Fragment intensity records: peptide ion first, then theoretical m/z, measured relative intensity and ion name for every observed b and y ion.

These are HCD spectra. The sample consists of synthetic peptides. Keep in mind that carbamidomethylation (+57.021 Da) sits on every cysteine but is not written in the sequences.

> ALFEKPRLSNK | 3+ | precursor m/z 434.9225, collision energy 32
  147.1128(27) = y1
  185.1284(14) = b2
  261.1557(10) = y2
  348.1878(3) = y3
  357.7165(10) = y6(2+)
  421.7640(26) = y7(2+)
  461.2718(3) = y4
  486.2853(32) = y8(2+)
  559.8195(87) = y9(2+)
  578.8273(4) = b10(2+)
  616.3615(11) = y10(2+)
  617.3729(8) = y5
  714.4257(100) = y6
  842.5207(32) = y7
  971.5632(13) = y8

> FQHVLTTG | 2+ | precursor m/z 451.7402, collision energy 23
  177.0870(100) = y2
  276.1343(9) = b2
  278.1347(19) = y3
  313.1765(3) = b5(2+)
  363.7003(11) = b6(2+)
  391.2187(17) = y4
  413.1932(19) = b3
  414.2242(14) = b7(2+)
  512.2616(31) = b4
  625.3456(47) = b5
  627.3461(6) = y6
  726.3933(56) = b6
  755.4046(2) = y7
  827.4410(2) = b7

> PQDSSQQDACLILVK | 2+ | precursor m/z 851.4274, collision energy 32
  147.1128(87) = y1
  226.1186(100) = b2
  246.1812(83) = y2
  341.1456(67) = b3
  359.2653(90) = y3
  428.1776(35) = b4
  472.3493(42) = y4
  515.2096(8) = b5
  585.4334(18) = y5
  643.2682(27) = b6
  745.4641(18) = y6
  771.3268(20) = b7
  816.5012(30) = y7
  886.3537(30) = b8
  931.5281(42) = y8
  957.3908(29) = b9
  1059.5867(43) = y9
  1117.4215(41) = b10
  1187.6453(29) = y10
  1230.5055(58) = b11
  1274.6772(31) = y11
  1343.5896(30) = b12
  1361.7094(24) = y12
  1456.6737(8) = b13
  1476.7363(57) = y13
  1604.7948(7) = y14

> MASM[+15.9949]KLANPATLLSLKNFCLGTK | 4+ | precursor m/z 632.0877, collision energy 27
  147.1128(4) = y1
  203.0849(30) = b2
  248.1605(1) = y2
  290.1169(3) = b3
  305.1819(6) = y3
  339.6693(1) = b6(2+)
  375.1879(4) = b7(2+)
  418.2660(1) = y4
  432.2093(7) = b8(2+)
  480.7357(10) = b9(2+)
  484.2551(4) = y8(2+)
  516.2543(9) = b10(2+)
  540.7972(4) = y9(2+)
  554.9797(55) = y15(3+)
  566.7781(4) = b11(2+)
  578.2966(3) = y5
  584.3132(15) = y10(2+)
  592.9941(3) = y16(3+)
  623.3201(10) = b12(2+)
  640.8552(22) = y11(2+)
  678.3314(6) = b6
  697.0661(7) = y19(3+)
  697.3972(25) = y12(2+)
  725.3651(4) = y6
  741.0562(1) = b20(3+)
  746.0779(10) = y20(3+)
  747.9211(82) = y13(2+)
  749.3685(13) = b7
  775.0886(100) = y21(3+)
  783.4396(21) = y14(2+)
  798.7676(79) = y22(3+)
  831.9660(90) = y15(2+)
  839.4080(16) = y7
  863.4114(19) = b8
  888.9875(12) = y16(2+)
  924.5060(16) = y17(2+)
  967.5030(6) = y8
  981.0480(10) = y18(2+)
  1045.0956(6) = y19(2+)
  1080.5870(3) = y9
  1167.6190(7) = y10
  1280.7031(3) = y11

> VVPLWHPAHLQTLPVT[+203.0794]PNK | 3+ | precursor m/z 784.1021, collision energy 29
  147.1128(16) = y1
  199.1441(71) = b2
  261.1557(6) = y2
  296.1969(9) = b3
  358.2085(100) = y3
  595.3602(5) = b5
  639.8589(15) = b11(2+)
  732.4191(8) = b6
  761.4172(7) = y12(2+)
  809.9436(7) = y13(2+)
  829.4719(20) = b7
  878.4730(10) = y14(2+)
  971.5408(18) = y7
  1076.5811(44) = y17(2+)

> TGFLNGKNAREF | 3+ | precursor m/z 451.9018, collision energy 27
  159.0764(18) = b2
  166.0863(3) = y1
  306.1448(5) = b3
  382.7061(2) = y6(2+)
  411.2169(6) = y7(2+)
  451.2299(5) = y3
  452.2378(10) = b9(2+)
  468.2383(30) = y8(2+)
  522.2671(5) = y4
  524.7803(47) = y9(2+)
  530.2883(2) = b10(2+)
  590.2933(3) = b6
  598.3146(64) = y10(2+)
  626.8253(100) = y11(2+)
  636.3100(16) = y5
  764.4050(2) = y6
  821.4265(8) = y7
  935.4694(9) = y8
  1048.5535(1) = y9

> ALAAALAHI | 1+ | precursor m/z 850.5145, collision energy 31
  185.1284(5) = b2
  256.1656(22) = b3
  269.1608(100) = y2
  327.2027(38) = b4
  340.1979(51) = y3
  398.2398(62) = b5
  453.2820(20) = y4
  511.3239(45) = b6
  524.3191(14) = y5
  582.3610(28) = b7
  595.3562(10) = y6
  666.3933(6) = y7
  719.4199(36) = b8
  779.4774(2) = y8

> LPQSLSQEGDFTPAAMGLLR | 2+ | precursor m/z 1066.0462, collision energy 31
  175.1190(31) = y1
  211.1441(13) = b2
  288.2030(6) = y2
  339.2027(14) = b3
  426.2347(37) = b4
  458.3085(22) = y4
  539.3188(13) = b5
  589.3490(11) = y5
  626.3508(8) = b6
  660.3862(14) = y6
  754.4094(6) = b7
  828.4760(100) = y8
  883.4520(6) = b8
  929.5237(33) = y9
  1009.5042(27) = y19(2+)
  1055.5004(6) = b10
  1076.5922(42) = y10
  1191.6190(14) = y11
  1248.6405(65) = y12
  1303.6165(5) = b12
  1377.6831(48) = y13
  1471.7063(9) = b14
  1505.7417(27) = y14
  1592.7737(74) = y15
  1705.8578(16) = y16
  1792.8898(23) = y17
  1920.9484(7) = y18

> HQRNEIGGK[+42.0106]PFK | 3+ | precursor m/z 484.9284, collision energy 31
  147.1128(30) = y1
  266.1248(5) = b2
  268.6380(6) = b4(2+)
  294.1812(12) = y2
  333.1593(45) = b5(2+)
  389.7014(15) = b6(2+)
  391.2340(41) = y3
  418.2121(3) = b7(2+)
  422.2259(2) = b3
  446.7228(8) = b8(2+)
  531.7756(100) = b9(2+)
  536.2688(3) = b4
  561.3395(1) = y4
  580.3020(6) = b10(2+)
  594.3302(13) = y10(2+)
  618.3610(6) = y5
  653.8362(7) = b11(2+)
  658.3595(55) = y11(2+)
  665.3114(12) = b5
  675.3824(42) = y6
  778.3954(4) = b6
  788.4665(8) = y7
  835.4169(3) = b7
  892.4384(7) = b8
  1031.5520(1) = y9
  1062.5439(14) = b9

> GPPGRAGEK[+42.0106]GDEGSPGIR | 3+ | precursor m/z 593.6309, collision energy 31
  155.0815(9) = b2
  175.1190(1) = y1
  221.6423(1) = y4(2+)
  442.2773(4) = y4
  446.7354(1) = b9(2+)
  586.3307(6) = y6
  593.3154(1) = b7
  715.3734(5) = y7
  722.3580(1) = b8
  764.3792(6) = y15(2+)
  812.9055(100) = y16(2+)
  830.4003(2) = y8
  887.4218(4) = y9

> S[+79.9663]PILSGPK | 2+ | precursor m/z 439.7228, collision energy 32
  147.1128(4) = y1
  244.1656(15) = y2
  301.1870(20) = y3
  356.2236(53) = y7(2+)
  378.1425(2) = b3
  388.2191(40) = y4
  501.3031(100) = y5
  614.3872(54) = y6
  711.4399(27) = y7

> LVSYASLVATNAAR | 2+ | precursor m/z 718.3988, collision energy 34
  175.1190(17) = y1
  213.1598(58) = b2
  246.1561(4) = y2
  300.1918(28) = b3
  317.1932(6) = y3
  431.2361(10) = y4
  463.2551(2) = b4
  532.2838(31) = y5
  534.2922(4) = b5
  603.3209(96) = y6
  621.3243(5) = b6
  702.3893(99) = y7
  734.4083(2) = b7
  815.4734(38) = y8
  902.5054(100) = y9
  973.5425(70) = y10
  1136.6058(25) = y11
  1223.6378(77) = y12
  1322.7063(3) = y13